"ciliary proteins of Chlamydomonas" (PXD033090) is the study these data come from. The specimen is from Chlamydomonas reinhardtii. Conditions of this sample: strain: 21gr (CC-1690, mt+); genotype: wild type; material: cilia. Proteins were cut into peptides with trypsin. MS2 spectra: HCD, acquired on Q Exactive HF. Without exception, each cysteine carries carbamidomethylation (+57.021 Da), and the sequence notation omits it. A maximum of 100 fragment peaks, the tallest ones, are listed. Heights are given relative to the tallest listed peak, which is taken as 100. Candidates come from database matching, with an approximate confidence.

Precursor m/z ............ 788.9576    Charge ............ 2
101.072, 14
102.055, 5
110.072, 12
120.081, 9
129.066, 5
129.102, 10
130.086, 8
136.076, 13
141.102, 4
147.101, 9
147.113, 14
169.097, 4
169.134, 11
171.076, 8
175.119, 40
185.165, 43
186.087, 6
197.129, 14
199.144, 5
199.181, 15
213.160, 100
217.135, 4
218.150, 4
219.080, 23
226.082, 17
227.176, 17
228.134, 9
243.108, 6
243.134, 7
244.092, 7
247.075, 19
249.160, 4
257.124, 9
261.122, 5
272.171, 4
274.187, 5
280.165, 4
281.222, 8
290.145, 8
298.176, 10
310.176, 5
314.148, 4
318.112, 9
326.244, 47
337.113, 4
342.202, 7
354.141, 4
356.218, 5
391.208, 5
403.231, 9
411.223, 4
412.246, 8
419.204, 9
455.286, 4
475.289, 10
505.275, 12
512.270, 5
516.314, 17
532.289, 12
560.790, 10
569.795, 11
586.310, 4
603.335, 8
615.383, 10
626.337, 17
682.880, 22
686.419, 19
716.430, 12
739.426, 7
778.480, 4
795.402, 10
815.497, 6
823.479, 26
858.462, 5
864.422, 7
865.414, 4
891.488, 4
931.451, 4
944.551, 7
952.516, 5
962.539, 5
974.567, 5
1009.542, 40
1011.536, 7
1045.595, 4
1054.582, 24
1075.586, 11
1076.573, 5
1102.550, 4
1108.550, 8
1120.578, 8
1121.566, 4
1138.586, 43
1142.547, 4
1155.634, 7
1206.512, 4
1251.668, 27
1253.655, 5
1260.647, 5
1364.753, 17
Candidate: VLLLEGEHAVLLDR (firm)
Modifications: none | Formula: C71H121N19O21 | Precursor mass error: +1.4 ppm | Share of listed intensity explained: 55% | Bonds covered: 13 of 13 | Protein match: adenylate kinase (CHLRE_12g519950v5, A0A2K3D425) | Location: 1345-1358 | Neutral mass: 1575.901 Da | Order not shown by the fragments: none
Interpreted peaks: [(175.119, "y1"), (290.145, "y2"), (403.231, "y3"), (516.314, "y4"), (615.383, "y5"), (686.419, "y6"), (823.479, "y7"), (412.246, "y7 2+"), (952.516, "y8"), (1009.542, "y9"), (505.275, "y9 2+"), (1138.586, "y10"), (569.795, "y10 2+"), (1251.668, "y11"), (626.337, "y11 2+"), (1364.753, "y12"), (682.880, "y12 2+"), (739.426, "y13 2+"), (213.160, "b2"), (326.244, "b3"), (891.488, "b8"), (962.539, "b9"), (1120.578, "y10-H2O"), (1121.566, "y10-NH3"), (560.790, "y10-H2O 2+"), (185.165, "a2"), (199.181, "int. LL-CO"), (227.176, "int. LL"), (243.134, "int. LE"), (342.202, "int. LLD"), (356.218, "int. LLE"), (102.055, "immonium E"), (110.072, "immonium H")]